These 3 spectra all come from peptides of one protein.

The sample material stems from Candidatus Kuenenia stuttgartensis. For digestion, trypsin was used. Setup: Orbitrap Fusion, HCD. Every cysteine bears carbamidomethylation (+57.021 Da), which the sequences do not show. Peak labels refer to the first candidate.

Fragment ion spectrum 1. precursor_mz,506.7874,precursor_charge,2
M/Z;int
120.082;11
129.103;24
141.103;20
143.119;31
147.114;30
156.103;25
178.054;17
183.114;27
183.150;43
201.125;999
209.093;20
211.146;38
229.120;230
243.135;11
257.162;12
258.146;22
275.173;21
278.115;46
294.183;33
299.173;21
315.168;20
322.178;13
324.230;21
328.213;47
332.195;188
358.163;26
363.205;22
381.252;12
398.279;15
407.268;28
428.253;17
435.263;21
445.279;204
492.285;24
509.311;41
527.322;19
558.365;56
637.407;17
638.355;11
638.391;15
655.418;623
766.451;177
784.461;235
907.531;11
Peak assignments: y1 +K (147.114), y2 +Q (275.173), y3 +G (332.195), y4 +L (445.279), y5 +I (558.365), y6 +P (655.418), y6^2 (328.213), y7 +E (784.461), b2 +DI (229.120), b3 +E (358.163), y1-H2O (129.103), y2-H2O (257.162), y2-NH3 (258.146), y3-NH3 (315.168), y4-NH3 (428.253), y6-NH3 (638.391), y7-H2O (766.451), a2 (201.125), internal PI-CO (183.150), internal PI (211.146), internal IE (243.135), internal LGQ (299.173), internal PIL (324.230), internal PILG (381.252), internal PILGQ (509.311)
Ranked matches:
  DIEPILGQK 0.99

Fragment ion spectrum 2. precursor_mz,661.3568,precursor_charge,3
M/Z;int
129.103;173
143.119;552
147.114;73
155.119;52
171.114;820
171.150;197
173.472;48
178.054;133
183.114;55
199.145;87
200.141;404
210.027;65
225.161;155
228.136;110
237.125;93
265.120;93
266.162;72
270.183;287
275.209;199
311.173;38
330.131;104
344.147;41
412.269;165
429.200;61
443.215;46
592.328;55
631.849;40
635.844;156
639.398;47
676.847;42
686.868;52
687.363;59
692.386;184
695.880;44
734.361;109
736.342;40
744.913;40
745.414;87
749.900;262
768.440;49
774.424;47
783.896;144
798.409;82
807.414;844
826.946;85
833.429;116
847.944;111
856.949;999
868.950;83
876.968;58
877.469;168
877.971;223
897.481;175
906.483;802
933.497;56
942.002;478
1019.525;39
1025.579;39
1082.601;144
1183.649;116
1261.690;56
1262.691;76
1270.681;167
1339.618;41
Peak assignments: y1 +K (147.114), y2 +K (275.209), y3 +H (412.269), y5 +NI (639.398), y6 +E (768.440), y7 +E (897.481), y8 +K (1025.579), y9 +G (1082.601), y10 +T (1183.649), y10^2 (592.328), y11 +S (1270.681), y11^2 (635.844), y12^2 +L (692.386), y13^2 +D (749.900), y14^2 +D (807.414), y15^2 +V (856.949), y16^2 +V (906.483), y17^2 +A (942.002), b2 +VA (171.114), b3 +V (270.183), y1-H2O (129.103), y14-H2O^2 (798.409), y15-H2O^2 (847.944), y17-NH3^2 (933.497), a2 (143.119), internal VV-CO (171.150), internal VV (199.145), internal NI-CO (200.141), internal NI (228.136), internal HK (266.162), internal VDD (330.131), internal DDL (344.147), internal VVDD (429.200), internal VDDL (443.215)
Ranked matches:
  VAVVDDLSTGKEENIHKK 0.99

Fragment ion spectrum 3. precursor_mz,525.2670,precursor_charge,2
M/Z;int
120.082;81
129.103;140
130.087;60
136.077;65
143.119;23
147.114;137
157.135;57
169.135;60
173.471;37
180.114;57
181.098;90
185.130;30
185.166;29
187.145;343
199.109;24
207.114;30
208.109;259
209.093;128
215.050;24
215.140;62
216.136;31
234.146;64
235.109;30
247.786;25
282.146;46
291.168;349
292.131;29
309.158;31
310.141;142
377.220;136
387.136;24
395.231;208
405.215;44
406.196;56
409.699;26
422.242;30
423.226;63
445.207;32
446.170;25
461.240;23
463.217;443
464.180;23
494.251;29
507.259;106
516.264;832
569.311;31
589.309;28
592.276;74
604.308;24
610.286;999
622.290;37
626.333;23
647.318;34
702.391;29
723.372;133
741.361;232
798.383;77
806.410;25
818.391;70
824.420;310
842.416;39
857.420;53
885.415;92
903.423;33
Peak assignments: y1 +K (147.114), y2 +S (234.146), y3 +G (291.168), y4 +D (406.196), y5 +G (463.217), y6 +F (610.286), y7 +I (723.372), y8 +T (824.420), y9^2 +P (461.240), b9 (903.423), y1-H2O (129.103), y1-NH3 (130.087), y2-H2O (216.136), y5-H2O (445.207), y6-H2O (592.276), y8-H2O (806.410), b2-H2O (208.109), b2-NH3 (209.093), b3-H2O (309.158), b3-NH3 (310.141), b4-H2O (422.242), b4-NH3 (423.226), b5-H2O (569.311), b6-H2O (626.333), b7-H2O (741.361), b8-H2O (798.383), b9-H2O (885.415), prec-H2O^2 (516.264), internal PT-H2O (181.098), internal TI-CO (187.145), internal PT (199.109), internal TI (215.140), imm(F) (120.082)
Ranked matches:
  QPTIFGDGSK 0.99

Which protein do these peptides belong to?
Putative UDP-glucose 4-epimerase (RmlB, Q1Q482, Kuenenia stuttgartiensis).

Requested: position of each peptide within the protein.
VAVVDDLSTGKEENIHKK (27-44), QPTIFGDGSK (198-207), DIEPILGQK (258-266).

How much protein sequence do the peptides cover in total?
Covered: 37 of 319 residues = 12%.